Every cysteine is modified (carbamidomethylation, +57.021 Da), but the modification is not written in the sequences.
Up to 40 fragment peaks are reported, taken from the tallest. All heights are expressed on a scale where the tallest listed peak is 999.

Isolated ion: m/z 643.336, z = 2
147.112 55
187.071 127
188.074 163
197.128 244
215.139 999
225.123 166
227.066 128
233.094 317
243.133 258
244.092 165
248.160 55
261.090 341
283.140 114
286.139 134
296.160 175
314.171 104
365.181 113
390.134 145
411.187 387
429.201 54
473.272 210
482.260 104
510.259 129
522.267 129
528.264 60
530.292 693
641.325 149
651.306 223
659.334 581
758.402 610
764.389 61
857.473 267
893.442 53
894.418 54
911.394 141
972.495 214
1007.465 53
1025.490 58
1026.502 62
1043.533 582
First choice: EIADVVEGPQTK
Est. probability: 0.99
Cleavages seen: 9 of 11
Protein: CusA/CzcA family heavy metal efflux RND transporter (B9G79_08060, A0A1Z3N7U2)
Taxon: Bdellovibrio bacteriovorus
Stretches of unproven order: E1-I2, P9-Q10
Ion assignments:
- y1, 147.112
- int AD, 187.071
- a2, 215.139
- b2-H2O, 225.123
- b2, 243.133
- y2, 248.160
- int GPQ, 283.140
- int ADV, 286.139
- b3-H2O, 296.160
- b3, 314.171
- b4-H2O, 411.187
- b4, 429.201
- y4, 473.272
- b5-H2O, 510.259
- y10++, 522.267
- b5, 528.264
- y5, 530.292
- y6-H2O, 641.325
- y6, 659.334
- y7, 758.402
- y8, 857.473
- y9, 972.495
- y10-NH3, 1026.502
- y10, 1043.533

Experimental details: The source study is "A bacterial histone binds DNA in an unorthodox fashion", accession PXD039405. Recorded for this sample: organism: Bdellovibrio bacteriovorus; material: cells; extract: whole cell extract; method: Q Exactive, HCD, 120 min gradient. The digestion used trypsin. Note that fragmentation was by HCD.